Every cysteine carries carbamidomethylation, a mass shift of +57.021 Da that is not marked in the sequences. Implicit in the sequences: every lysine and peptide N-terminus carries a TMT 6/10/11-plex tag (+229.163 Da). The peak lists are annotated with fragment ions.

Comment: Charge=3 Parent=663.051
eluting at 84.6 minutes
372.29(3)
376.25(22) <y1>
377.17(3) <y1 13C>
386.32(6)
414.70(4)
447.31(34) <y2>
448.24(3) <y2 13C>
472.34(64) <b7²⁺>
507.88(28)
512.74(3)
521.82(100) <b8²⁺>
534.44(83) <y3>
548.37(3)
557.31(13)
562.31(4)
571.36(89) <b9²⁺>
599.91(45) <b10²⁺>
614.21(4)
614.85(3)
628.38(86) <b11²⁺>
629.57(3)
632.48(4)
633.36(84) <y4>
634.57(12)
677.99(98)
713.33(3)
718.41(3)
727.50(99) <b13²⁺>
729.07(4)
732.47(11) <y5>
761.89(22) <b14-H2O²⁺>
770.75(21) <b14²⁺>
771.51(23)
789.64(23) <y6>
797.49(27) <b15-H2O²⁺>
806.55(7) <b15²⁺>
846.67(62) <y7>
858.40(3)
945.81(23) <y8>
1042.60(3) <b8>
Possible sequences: {"YIAGHGDVVGGVVSAK": "very high"}
Modified residues: only the fixed ones; Elemental formula: C84[13C]8H149N21[15N]2O25; Calculated mass: 1986.1304 Da; Intensity explained: 80%; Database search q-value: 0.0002; Order not fixed by the main ion series: Y1-D7

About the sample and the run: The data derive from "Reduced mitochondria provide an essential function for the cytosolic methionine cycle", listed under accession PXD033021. Sample origin: Paratrimastix pyriformis. The proteins had been digested by trypsin. Mass spectrometer Orbitrap Fusion, fragmentation CID. Fragment tolerance: 0.5 m/z.